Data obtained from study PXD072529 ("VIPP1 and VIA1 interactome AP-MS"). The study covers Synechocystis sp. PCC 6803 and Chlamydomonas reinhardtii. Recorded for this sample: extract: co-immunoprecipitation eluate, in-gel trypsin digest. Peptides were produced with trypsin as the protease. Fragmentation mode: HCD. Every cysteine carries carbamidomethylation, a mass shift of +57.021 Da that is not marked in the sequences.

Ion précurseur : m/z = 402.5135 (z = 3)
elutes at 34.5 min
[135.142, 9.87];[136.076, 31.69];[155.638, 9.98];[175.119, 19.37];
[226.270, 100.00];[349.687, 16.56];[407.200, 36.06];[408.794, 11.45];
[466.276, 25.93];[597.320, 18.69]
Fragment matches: 407.20 = y6++; 136.08 = immonium Y; 466.28 = y3; 175.12 = y1; 597.32 = y4; 349.69 = y5++
Call: NDYDTMYKR (0.99)
Mods: none; Theoretical neutral mass: 1204.5183 Da; Precursor error: +0.3 ppm; Bond coverage: 5 of 8; Taxon: Chlamydomonas reinhardtii; Neutral mass: 1204.519 Da